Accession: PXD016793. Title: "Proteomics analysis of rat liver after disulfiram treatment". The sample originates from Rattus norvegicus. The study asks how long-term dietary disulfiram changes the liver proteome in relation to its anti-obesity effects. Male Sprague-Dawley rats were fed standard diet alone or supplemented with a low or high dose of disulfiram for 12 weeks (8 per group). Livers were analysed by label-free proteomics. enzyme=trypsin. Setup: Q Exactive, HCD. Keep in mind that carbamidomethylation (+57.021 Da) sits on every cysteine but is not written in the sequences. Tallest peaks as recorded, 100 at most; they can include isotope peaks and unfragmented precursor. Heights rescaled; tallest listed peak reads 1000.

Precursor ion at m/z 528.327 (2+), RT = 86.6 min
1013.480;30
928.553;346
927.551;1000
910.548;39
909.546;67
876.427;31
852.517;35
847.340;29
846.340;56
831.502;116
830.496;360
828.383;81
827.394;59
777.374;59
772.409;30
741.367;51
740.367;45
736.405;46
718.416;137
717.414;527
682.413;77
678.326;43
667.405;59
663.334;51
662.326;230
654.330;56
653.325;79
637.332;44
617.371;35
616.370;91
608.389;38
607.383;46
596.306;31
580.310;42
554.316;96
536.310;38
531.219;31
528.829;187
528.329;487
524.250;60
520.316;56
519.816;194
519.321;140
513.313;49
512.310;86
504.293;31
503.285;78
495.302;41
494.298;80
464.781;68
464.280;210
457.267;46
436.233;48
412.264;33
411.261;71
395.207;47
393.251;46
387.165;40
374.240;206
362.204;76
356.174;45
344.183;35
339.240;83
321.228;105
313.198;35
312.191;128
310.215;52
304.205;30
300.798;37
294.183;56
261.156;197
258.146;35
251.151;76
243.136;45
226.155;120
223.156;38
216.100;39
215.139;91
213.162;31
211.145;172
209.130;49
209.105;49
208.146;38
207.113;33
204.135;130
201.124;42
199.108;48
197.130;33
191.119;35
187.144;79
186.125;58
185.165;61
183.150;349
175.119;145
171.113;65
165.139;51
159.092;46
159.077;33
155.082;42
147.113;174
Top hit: KPITLELGGK (99%)
Modifications: none
Calculated monoisotopic mass: 1054.6386 Da
Bond coverage: 9 of 9
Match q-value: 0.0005
Species: Rattus norvegicus
Peptide ends: one end was not made by the enzyme
Peaks accounted for: y1 at 147.113, internal LG at 171.113, internal PI-CO at 183.150, y2-H2O at 186.125, internal IT-CO at 187.144, internal IT-H2O at 197.130, y2 at 204.135, b2-H2O at 208.146, b2-NH3 at 209.130, internal PI at 211.145, internal IT at 215.139, b2 at 226.155, y5-H2O++ at 243.136, y3 at 261.156, internal PIT-H2O at 294.183, internal PIT at 312.191, internal PIT iso1 at 313.198, b3-H2O at 321.228, b3 at 339.240, internal TLE at 344.183, y4 at 374.240, internal ITLE at 457.267, y9++ at 464.280, y9++ iso1 at 464.781, y5 at 503.285, precursor-H2O++ at 519.321, precursor-NH3++ at 519.816, precursor-NH3++ iso1 at 520.316, precursor++ at 528.329, precursor++ iso1 at 528.829, internal PITLE at 554.316, y6 at 616.370, y6 iso1 at 617.371, internal PITLEL at 667.405, b6 at 682.413, y7 at 717.414, y7 iso1 at 718.416, y8 at 830.496, y8 iso1 at 831.502, b8 at 852.517, b9 at 909.546, b9 iso1 at 910.548, y9 at 927.551, y9 iso1 at 928.553